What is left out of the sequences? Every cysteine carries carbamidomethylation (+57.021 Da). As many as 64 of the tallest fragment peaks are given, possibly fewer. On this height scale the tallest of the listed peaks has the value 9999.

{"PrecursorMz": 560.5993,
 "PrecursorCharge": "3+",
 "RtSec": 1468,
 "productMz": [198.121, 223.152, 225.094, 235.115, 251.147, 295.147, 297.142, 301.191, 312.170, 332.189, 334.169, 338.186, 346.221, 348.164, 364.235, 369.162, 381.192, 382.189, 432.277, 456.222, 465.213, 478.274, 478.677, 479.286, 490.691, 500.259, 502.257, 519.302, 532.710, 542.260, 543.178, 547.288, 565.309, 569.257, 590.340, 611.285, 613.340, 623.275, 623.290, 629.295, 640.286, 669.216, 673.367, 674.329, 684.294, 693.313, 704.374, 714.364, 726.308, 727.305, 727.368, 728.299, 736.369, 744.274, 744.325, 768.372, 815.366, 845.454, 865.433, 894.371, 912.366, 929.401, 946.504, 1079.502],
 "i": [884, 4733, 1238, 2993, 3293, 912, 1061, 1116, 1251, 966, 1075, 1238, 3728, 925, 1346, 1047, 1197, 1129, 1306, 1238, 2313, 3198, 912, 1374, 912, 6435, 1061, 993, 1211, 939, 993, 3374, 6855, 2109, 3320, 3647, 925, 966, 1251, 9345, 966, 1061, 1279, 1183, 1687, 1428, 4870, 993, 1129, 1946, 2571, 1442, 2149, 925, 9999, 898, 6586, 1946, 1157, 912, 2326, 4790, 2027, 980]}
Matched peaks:
y4	500.26
y5 +E	629.30
y6 +D	744.33
y7 +A	815.37
y8 +N	929.40
y8²⁺	465.21
b2 +HL	251.15
b3 +L	364.24
b4 +N	478.27
b5 +S	565.31
b7 +WN	865.43
y2-NH3	295.15
y3-H2O	381.19
y3-NH3	382.19
y5-H2O	611.29
y6-H2O	726.31
y6-NH3	727.31
y8-NH3	912.37
b3-H2O	346.22
b5-H2O	547.29
a2	223.15
Interpretation: HLLNSWNADETSHR
Posterior probability: 0.99
Runners-up: none
PTMs: none; Precursor mass error: -3.0 ppm; Bond coverage: 9 of 13; Measured neutral mass: 1678.776 Da

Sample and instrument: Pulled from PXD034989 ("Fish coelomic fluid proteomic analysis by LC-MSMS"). Protease: trypsin. For these measurements the instrument was timsTOF Pro.